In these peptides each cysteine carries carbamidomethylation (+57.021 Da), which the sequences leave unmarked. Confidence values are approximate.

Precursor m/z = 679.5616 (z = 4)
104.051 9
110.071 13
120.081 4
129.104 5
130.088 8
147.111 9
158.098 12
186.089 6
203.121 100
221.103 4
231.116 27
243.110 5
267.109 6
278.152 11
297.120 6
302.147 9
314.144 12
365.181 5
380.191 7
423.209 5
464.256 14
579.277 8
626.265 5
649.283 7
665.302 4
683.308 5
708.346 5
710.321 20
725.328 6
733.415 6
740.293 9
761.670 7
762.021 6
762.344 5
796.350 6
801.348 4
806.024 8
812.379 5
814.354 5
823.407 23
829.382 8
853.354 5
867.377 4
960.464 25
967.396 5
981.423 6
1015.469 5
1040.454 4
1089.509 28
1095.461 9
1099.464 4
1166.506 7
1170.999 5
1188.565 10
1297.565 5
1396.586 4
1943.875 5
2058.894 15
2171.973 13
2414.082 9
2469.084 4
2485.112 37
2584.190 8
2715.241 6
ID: MVANQLDGHMNGQMVEHLMDSVMK
Assignment confidence: very strong, 99%
Chemical formula: C111H183N33O36S5 | Calculated mass: 2714.2107 Da | Order not fixed by the main ion series: N4-Q5, H9-Q13, S21-V22
Ions assigned: 104.051 (M immonium), 110.071 (H immonium), 129.104 (y1-H2O), 130.088 (y1-NH3), 147.111 (y1), 186.089 (int. AN), 203.121 (a2), 231.116 (b2), 243.110 (int. NQ), 267.109 (int. EH), 278.152 (y2), 302.147 (b3), 314.144 (int. ANQ), 380.191 (int. EHL), 464.256 (y4), 579.277 (y5), 626.265 (b12-NH3(2+)), 710.321 (y6), 801.348 (y14-NH3(2+)), 823.407 (y7), 829.382 (b8), 960.464 (y8), 1089.509 (y9), 1188.565 (y10), 1396.586 (b13), 1943.875 (y17), 2058.894 (y18), 2171.973 (y19), 2414.082 (y21), 2485.112 (y22), 2584.190 (y23)

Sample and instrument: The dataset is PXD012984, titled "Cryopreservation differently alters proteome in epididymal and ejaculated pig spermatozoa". The sample was taken from Sus scrofa domesticus. The study compares the proteome of fresh and frozen-thawed boar spermatozoa taken from the cauda epididymis and from the ejaculate of the same boars, which differ in how well they survive freezing. Four sperm sources (fresh and frozen-thawed, epididymal and ejaculated) were quantified by SWATH with three technical replicates each. Conditions of this sample: material: spermatozoa. The protein sample was treated with trypsin for digestion. The peptides were measured on TripleTOF 5600.